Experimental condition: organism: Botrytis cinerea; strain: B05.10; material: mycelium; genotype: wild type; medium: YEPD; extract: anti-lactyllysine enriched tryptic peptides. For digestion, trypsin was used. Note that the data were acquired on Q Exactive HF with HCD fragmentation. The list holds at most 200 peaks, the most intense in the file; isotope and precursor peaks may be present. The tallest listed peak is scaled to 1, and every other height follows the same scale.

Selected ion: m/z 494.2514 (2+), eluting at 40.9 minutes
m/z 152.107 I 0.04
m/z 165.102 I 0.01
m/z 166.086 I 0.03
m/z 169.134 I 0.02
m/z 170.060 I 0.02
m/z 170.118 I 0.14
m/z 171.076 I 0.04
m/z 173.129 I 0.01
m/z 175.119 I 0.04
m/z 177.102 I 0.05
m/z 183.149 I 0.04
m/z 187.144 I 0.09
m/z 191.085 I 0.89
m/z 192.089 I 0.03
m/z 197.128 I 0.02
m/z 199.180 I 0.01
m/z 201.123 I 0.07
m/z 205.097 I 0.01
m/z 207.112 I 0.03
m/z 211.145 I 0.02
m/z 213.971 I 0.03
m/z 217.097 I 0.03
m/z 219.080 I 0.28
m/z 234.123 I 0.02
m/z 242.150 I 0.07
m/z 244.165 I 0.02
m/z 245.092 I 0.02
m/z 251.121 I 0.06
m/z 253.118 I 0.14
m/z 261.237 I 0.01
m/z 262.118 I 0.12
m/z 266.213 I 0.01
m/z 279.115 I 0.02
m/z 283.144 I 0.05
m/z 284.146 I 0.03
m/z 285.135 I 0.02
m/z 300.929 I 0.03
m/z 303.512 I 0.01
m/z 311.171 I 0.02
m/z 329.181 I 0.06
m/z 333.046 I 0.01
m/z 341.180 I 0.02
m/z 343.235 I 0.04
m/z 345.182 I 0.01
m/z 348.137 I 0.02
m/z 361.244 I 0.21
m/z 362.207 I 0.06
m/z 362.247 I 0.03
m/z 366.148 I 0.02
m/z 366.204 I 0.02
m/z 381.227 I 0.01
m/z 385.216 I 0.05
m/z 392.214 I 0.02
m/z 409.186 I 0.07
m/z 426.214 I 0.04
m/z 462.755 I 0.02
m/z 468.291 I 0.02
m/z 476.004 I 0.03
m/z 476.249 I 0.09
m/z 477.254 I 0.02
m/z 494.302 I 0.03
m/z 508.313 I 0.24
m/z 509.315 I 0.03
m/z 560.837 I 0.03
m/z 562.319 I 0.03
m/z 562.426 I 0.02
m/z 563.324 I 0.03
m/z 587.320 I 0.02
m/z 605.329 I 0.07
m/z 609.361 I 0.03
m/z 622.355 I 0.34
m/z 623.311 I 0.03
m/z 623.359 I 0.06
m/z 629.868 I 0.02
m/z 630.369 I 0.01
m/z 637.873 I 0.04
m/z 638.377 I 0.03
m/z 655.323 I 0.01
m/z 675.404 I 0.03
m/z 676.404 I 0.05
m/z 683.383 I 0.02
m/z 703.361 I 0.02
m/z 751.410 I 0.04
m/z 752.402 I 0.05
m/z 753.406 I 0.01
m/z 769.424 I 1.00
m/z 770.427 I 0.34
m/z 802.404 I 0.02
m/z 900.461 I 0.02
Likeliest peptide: SMFNFK(+86.04)K, probability 85% or SMFNFKK(+86.04), probability 5%
The doubt is over which residue is modified.
Elemental formula: C46H70N10O12S
Precursor mass error: -1.3 ppm
Matched intensity: 68%
Cleavages seen: 5 of 6
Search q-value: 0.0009
Labelled peaks under the best match:
ion	m/z
a2	191.09
a2 M+1	192.09
b2	219.08
int. FN-CO	234.12
int. MF-CO	251.12
int. FN	262.12
int. MF	279.12
y2-H2O	343.24
b3-H2O	348.14
y2	361.24
int. FK(+86.04)	362.21
y2 M+1	362.25
b3	366.15
y5^2	385.22
int. FNF	409.19
int. NFK(+86.04)	476.25
int. NFK(+86.04) M+1	477.25
y3	508.31
y3 M+1	509.32
y4-NH3	605.33
y4	622.36
y4 M+1	623.36
y5-NH3	752.40
y5-NH3 M+1	753.41
y5	769.42
y5 M+1	770.43
y6	900.46